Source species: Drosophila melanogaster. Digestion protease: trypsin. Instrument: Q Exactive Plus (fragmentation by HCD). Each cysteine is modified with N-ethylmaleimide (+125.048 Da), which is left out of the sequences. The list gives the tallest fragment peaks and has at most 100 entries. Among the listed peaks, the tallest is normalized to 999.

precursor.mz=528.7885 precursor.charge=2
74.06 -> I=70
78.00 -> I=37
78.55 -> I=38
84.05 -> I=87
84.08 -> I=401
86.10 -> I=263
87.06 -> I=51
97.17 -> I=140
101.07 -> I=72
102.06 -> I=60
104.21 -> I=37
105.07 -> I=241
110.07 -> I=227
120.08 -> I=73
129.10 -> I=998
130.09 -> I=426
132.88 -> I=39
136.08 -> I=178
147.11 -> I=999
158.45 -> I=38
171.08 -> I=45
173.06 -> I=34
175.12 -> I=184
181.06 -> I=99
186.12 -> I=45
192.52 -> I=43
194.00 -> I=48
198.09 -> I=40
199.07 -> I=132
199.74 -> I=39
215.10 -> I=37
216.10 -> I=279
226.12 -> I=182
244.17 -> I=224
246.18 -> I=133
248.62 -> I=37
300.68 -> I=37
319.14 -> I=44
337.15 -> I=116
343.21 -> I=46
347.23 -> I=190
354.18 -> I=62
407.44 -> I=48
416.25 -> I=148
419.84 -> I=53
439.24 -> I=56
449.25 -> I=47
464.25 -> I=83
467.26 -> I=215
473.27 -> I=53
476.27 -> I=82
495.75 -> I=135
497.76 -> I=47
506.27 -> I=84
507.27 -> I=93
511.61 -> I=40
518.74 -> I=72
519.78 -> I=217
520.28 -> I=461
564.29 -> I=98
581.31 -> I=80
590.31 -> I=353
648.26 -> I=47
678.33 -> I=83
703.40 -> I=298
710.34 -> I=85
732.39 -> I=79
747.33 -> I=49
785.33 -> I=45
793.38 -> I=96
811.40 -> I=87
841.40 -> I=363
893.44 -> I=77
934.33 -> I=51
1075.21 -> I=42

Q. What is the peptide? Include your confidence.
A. [Gln->pyro-Glu]-QNKLNETVK (0.99)

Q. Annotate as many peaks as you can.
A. 147.11 [y1], 246.18 [y2], 347.23 [y3], 476.27 [y4], 590.31 [y5], 703.40 [y6], 416.25 [y7++], 473.27 [y8++], 354.18 [b3], 467.26 [b4], 581.31 [b5], 710.34 [b6], 811.40 [b7], 129.10 [y1-H2O], 130.09 [y1-NH3], 337.15 [b3-NH3], 449.25 [b4-H2O], 793.38 [b7-H2O], 893.44 [b8-NH3], 84.05 [a1], 198.09 [a2], 519.78 [parent-H2O++], 520.28 [parent-NH3++], 74.06 [immonium T], 84.08 [immonium K-NH3], 86.10 [immonium L/I], 87.06 [immonium N], 101.07 [immonium Q], 102.06 [immonium E]

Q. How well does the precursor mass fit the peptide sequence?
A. Calculated m/z: 528.7878; error: +1.3 ppm.

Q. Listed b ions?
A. b3, b4, b5, b6 and b7.

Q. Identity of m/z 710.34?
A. m/z 710.34 is due to b6, that is, the first 6 residues (QNKLNE), charge 1+.